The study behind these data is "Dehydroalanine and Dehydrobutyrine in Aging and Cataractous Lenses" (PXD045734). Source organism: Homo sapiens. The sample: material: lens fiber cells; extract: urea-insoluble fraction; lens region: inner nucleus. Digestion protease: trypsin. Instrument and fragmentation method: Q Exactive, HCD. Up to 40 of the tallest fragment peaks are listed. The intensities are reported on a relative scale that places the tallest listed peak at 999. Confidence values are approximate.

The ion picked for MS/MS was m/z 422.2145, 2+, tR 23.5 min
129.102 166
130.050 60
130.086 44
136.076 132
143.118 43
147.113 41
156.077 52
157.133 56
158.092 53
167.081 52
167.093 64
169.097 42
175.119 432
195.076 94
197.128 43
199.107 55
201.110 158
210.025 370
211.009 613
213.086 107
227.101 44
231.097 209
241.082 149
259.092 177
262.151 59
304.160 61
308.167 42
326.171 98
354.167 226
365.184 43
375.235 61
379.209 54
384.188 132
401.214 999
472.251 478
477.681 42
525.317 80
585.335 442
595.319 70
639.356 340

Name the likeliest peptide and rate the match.
EELAPER (0.99)

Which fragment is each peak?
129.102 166 ?
130.050 60 ?
130.086 44 ?
136.076 132 ?
143.118 43 ?
147.113 41 ?
156.077 52 ?
157.133 56 ?
158.092 53 y1-NH3
167.081 52 ?
167.093 64 ?
169.097 42 internal AP
175.119 432 y1
195.076 94 ?
197.128 43 ?
199.107 55 internal PE-CO
201.110 158 ?
210.025 370 ?
211.009 613 ?
213.086 107 ?
227.101 44 internal PE
231.097 209 a2
241.082 149 b2-H2O
259.092 177 b2
262.151 59 ?
304.160 61 y2
308.167 42 ?
326.171 98 ?
354.167 226 b3-H2O
365.184 43 ?
375.235 61 ?
379.209 54 ?
384.188 132 y3-NH3
401.214 999 y3
472.251 478 y4
477.681 42 ?
525.317 80 ?
585.335 442 y5
595.319 70 ?
639.356 340 ?

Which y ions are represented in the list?
y1, y2, y3, y4 and y5.